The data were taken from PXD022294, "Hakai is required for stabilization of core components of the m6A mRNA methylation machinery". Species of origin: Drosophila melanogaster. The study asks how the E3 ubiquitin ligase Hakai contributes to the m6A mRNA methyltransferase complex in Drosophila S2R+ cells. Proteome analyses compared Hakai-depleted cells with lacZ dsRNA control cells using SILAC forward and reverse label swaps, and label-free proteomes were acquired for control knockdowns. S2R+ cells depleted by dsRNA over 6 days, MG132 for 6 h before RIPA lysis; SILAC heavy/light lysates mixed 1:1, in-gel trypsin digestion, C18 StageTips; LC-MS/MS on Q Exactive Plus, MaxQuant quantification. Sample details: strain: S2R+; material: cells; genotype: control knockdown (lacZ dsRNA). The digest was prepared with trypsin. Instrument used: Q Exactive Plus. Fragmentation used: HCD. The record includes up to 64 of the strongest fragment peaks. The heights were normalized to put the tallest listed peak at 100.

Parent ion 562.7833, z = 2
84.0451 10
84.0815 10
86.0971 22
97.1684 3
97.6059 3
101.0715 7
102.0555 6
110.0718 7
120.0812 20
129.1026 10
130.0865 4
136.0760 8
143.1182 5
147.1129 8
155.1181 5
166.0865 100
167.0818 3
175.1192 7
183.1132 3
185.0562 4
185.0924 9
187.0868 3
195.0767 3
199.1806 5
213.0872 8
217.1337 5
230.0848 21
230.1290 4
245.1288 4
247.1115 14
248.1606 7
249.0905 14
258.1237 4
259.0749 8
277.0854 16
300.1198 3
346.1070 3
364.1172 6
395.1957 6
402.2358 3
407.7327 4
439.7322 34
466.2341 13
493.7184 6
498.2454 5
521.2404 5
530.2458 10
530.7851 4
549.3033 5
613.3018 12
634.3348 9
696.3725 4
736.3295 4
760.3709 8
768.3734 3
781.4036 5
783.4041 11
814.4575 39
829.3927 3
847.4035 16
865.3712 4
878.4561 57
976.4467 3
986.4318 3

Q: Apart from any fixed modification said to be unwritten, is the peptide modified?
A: Reportable modification: yes; oxidation on M2 and oxidation on M7.

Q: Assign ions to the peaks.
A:
84.0451  imm. Q-NH3
86.0971  imm. L/I
101.0715  imm. Q
120.0812  imm. F
175.1192  y1
183.1132  b2-CH4SO
247.1115  b2
407.7327  y7-CH4SO++
439.7322  y7++
530.7851  p-CH4SO++
634.3348  y5
781.4036  y6
814.4575  y7-CH4SO
878.4561  y7

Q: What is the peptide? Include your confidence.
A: VM[Oxidation]PFAQM[Oxidation]IR
Confidence: 0.99

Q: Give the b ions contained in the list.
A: b2.

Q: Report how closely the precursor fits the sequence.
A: By calculation the m/z is 562.7832, which means an error of +0.2 ppm.

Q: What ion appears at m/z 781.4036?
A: The peak at m/z 781.4036 is the ion y6, which here means the last 6 residues (FAQMIR), charge 1+.